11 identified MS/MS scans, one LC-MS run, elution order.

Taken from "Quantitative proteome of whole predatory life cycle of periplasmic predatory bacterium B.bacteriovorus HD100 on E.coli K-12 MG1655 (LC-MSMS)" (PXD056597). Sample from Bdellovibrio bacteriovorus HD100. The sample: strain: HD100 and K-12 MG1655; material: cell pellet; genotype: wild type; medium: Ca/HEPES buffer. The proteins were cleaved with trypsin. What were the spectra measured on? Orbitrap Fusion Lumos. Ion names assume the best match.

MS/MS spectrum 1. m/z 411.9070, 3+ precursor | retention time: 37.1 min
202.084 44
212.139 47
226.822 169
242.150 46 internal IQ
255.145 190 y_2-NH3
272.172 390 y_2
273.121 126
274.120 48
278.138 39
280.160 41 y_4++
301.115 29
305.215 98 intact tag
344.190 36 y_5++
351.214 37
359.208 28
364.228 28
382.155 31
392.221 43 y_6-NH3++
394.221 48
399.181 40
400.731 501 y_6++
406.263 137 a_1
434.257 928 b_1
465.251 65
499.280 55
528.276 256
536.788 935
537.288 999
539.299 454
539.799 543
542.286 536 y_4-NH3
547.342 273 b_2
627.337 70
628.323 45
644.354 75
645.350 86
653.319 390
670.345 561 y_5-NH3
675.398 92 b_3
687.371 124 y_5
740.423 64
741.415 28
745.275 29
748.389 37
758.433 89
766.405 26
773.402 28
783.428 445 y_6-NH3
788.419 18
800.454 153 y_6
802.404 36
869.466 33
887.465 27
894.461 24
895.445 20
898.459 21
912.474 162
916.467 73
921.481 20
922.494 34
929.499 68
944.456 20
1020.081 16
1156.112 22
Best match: [TMTpro]-EIQMRPR
Assignment confidence: 0.90
Other candidates: nothing close

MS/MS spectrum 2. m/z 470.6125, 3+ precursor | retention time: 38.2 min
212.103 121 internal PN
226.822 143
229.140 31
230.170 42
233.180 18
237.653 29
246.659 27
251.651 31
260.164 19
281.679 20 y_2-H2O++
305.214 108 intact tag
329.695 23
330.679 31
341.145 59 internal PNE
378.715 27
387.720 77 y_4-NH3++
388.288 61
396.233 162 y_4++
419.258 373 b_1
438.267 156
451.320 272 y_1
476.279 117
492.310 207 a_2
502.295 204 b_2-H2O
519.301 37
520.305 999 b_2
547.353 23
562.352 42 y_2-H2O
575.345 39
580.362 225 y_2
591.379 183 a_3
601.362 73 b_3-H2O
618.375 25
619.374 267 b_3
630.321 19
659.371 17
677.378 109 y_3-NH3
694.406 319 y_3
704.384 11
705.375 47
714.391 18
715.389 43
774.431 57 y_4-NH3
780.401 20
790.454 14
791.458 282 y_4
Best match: [TMTpro]-NTVPNEK[TMTpro]
Assignment confidence: 0.99
Other candidates: nothing close

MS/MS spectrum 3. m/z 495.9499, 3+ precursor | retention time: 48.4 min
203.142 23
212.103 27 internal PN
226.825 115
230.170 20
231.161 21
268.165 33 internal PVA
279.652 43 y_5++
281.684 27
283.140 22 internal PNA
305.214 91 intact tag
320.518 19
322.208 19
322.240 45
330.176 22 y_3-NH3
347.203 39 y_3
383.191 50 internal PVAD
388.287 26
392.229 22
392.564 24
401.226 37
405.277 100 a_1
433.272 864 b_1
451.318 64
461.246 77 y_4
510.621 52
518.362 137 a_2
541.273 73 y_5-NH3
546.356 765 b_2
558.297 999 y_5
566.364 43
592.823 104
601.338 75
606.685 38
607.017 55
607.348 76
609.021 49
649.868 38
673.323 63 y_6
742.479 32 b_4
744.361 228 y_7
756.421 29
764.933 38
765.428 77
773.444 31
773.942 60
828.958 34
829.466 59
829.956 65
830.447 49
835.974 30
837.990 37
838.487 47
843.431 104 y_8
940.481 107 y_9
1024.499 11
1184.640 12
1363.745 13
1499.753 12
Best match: [TMTpro]-QIPVADPNATR
Assignment confidence: 0.99
Other candidates: nothing close

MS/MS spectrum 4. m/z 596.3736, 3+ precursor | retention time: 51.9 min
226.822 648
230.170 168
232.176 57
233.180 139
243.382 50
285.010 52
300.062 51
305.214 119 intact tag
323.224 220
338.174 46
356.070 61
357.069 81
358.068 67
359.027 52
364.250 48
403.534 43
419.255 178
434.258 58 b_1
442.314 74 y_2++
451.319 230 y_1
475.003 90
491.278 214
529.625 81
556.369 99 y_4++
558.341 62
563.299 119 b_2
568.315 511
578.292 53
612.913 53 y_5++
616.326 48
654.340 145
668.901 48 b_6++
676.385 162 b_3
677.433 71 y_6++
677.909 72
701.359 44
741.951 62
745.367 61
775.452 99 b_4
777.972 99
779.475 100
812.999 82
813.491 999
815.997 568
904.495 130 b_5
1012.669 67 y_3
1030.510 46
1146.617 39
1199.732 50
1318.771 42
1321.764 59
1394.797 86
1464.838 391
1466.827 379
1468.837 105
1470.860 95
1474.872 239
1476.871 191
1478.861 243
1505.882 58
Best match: [TMTpro]-EELVEK[TMTpro]K[TMTpro]
Assignment confidence: 0.90
Other candidates: nothing close

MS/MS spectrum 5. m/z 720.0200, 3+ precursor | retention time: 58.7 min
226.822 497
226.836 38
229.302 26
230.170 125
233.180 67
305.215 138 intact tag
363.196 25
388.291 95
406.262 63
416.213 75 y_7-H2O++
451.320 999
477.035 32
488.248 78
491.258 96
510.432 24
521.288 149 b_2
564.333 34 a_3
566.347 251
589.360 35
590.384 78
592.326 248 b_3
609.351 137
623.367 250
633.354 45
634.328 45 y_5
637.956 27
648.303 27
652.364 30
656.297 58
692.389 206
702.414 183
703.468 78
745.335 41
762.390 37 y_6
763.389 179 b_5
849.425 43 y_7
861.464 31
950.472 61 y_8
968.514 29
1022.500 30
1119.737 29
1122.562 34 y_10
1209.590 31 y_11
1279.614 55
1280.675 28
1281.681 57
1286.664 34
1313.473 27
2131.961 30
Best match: [TMTpro]-DTAGNWSTATSQATWTR
Assignment confidence: 0.95
Other candidates: nothing close

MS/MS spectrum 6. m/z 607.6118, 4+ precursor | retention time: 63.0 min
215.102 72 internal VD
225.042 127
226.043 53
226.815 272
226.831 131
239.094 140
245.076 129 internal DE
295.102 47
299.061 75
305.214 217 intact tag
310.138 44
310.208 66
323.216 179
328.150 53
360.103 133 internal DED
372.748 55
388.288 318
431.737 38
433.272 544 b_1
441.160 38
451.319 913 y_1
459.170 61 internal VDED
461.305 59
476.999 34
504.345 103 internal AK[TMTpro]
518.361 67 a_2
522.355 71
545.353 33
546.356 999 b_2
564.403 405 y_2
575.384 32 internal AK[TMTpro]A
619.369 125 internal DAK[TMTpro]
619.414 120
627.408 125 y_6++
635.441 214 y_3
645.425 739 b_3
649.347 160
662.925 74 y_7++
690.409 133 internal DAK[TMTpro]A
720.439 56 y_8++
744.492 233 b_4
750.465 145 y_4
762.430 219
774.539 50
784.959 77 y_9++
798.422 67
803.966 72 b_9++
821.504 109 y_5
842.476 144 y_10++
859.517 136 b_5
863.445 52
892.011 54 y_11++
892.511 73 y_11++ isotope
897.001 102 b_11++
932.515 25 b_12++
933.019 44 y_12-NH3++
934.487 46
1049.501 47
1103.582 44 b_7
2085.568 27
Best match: [TMTpro]-QIVVDEDAK[TMTpro]ADAIK[TMTpro]
Assignment confidence: 0.99
Other candidates: nothing close

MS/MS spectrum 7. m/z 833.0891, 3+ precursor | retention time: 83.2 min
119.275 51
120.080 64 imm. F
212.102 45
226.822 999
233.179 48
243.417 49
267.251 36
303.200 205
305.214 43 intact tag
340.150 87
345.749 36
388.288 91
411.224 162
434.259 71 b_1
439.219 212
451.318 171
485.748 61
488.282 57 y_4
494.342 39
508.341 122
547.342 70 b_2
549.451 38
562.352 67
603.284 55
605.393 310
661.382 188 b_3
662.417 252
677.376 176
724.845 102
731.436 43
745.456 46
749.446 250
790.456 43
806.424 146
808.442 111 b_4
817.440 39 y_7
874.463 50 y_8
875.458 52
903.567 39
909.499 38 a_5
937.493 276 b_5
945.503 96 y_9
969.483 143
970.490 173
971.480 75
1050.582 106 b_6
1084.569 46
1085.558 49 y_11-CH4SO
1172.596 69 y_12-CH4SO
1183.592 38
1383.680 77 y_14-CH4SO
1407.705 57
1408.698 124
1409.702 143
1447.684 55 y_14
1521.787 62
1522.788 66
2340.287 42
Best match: [TMTpro]-ELNFEIPNSGM[Oxidation]AGSLEEALR
Assignment confidence: 0.99
Other candidates: nothing close

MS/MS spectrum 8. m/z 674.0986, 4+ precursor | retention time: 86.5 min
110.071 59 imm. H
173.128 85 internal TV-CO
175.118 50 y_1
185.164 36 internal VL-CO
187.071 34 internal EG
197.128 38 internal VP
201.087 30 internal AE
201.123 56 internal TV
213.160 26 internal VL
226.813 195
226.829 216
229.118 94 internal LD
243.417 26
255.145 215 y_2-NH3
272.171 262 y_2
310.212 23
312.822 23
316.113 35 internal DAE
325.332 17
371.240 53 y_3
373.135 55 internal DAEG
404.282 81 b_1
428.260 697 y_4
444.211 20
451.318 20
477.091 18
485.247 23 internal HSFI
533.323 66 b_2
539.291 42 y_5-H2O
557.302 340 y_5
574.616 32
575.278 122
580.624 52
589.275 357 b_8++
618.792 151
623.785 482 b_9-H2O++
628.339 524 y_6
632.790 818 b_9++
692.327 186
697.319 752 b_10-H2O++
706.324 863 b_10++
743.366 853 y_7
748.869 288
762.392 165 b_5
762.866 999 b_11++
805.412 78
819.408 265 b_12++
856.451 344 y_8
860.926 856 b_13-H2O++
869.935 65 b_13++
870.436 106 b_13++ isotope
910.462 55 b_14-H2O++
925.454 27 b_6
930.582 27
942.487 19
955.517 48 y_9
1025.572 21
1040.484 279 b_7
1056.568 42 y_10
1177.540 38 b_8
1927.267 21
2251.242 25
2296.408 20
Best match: [TMTpro]-VEGGDYDHSFIITVLDAEGVPR
Assignment confidence: 0.99
Other candidates: nothing close

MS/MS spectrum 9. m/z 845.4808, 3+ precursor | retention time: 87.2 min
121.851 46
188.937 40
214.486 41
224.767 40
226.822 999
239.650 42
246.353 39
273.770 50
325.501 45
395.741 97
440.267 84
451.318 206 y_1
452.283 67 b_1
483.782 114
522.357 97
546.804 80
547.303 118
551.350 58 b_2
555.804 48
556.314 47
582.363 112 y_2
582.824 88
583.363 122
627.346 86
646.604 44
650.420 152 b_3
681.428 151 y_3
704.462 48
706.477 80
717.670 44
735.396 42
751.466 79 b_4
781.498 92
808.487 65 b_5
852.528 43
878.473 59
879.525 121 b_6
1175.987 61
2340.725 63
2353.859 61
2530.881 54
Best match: [TMTpro]-FVVTGASGSAALFGNAVVMK[TMTpro]
Assignment confidence: 0.90
Other candidates: nothing close

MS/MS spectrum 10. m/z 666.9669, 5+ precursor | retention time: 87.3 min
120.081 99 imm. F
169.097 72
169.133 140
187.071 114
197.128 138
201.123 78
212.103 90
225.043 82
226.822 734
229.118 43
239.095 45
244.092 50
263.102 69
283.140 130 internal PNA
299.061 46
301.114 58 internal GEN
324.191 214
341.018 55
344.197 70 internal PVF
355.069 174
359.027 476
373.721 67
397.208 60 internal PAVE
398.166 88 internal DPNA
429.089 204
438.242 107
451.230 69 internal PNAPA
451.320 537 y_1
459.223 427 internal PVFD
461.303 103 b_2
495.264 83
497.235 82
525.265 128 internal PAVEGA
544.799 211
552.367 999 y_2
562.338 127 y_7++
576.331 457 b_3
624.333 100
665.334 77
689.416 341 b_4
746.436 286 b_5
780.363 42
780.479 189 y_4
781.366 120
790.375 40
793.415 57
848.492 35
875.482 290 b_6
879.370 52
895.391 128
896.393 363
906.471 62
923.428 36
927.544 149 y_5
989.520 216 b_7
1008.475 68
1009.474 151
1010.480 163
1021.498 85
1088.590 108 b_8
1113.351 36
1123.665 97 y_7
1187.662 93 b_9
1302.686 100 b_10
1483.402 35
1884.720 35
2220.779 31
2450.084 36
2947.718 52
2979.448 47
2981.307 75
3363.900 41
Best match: [TMTpro]-GVDLGENVVDPNAPAVEGAVPVFDITK[TMTpro]
Assignment confidence: 0.99
Other candidates: nothing close

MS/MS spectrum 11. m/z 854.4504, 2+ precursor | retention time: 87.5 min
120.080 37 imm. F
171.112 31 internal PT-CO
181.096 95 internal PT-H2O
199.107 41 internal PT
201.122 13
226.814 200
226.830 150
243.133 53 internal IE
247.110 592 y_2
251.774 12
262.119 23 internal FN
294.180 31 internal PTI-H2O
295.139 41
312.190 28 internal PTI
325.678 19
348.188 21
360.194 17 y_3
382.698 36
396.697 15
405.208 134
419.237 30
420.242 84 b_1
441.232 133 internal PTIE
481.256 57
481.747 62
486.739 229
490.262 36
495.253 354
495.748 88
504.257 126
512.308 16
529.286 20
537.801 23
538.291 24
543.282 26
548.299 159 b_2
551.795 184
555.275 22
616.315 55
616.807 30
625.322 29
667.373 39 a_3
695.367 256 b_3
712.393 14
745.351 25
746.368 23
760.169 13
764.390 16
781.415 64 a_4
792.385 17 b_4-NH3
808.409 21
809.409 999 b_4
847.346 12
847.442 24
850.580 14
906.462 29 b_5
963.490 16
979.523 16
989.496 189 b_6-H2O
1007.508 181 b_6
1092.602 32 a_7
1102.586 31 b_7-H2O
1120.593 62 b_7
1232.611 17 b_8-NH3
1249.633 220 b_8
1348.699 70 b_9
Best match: [TMTpro]-DQFNPTIEVIPM
Assignment confidence: 0.99
Other candidates: nothing close